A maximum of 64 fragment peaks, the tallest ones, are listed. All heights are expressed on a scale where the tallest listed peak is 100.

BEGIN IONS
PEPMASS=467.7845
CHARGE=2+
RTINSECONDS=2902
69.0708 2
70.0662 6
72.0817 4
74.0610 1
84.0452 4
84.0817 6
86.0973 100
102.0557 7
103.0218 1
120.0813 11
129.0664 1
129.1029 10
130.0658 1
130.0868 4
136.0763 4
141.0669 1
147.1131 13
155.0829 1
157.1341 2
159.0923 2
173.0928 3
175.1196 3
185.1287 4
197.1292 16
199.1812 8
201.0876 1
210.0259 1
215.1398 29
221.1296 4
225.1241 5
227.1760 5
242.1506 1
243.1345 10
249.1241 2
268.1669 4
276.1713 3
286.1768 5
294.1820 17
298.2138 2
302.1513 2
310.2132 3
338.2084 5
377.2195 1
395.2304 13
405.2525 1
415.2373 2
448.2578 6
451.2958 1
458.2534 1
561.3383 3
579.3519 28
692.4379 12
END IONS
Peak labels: [(74.0610, "imm(T)"), (84.0452, "imm(E-H2O)"), (84.0817, "imm(K-NH3)"), (86.0973, "imm(L/I)"), (102.0557, "a(1)"), (120.0813, "imm(F)"), (129.1029, "y(1)-H2O"), (130.0868, "y(1)-NH3"), (147.1131, "y(1)"), (155.0829, "int AT-H2O"), (157.1341, "int LA-CO"), (173.0928, "int AT"), (185.1287, "int LA"), (199.1812, "int LI-CO"), (215.1398, "a(2)"), (221.1296, "int TF-CO"), (225.1241, "b(2)-H2O"), (227.1760, "int LI"), (243.1345, "b(2)"), (249.1241, "int TF"), (268.1669, "int LAT-H2O"), (276.1713, "y(2)-H2O"), (286.1768, "int LAT"), (294.1820, "y(2)"), (298.2138, "int ILA"), (338.2084, "b(3)-H2O"), (377.2195, "y(3)-H2O"), (395.2304, "y(3)"), (448.2578, "y(4)-H2O"), (451.2958, "b(4)-H2O"), (561.3383, "y(5)-H2O"), (579.3519, "y(5)"), (692.4379, "y(6)")]
Suggested sequence: ELILATFK (99%)
Modifications: none; Monoisotopic mass: 933.5535 Da; Bond coverage: 5 of 7; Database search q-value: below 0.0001; Taxon: Gibberella zeae; Neutral mass: 933.554 Da; Residues whose order the peaks leave open: E1-L2, L4-A5

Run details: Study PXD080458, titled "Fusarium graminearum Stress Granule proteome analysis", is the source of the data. The sample was prepared from Fusarium graminearum. Proteins were proteolysed with trypsin. Run on Q Exactive.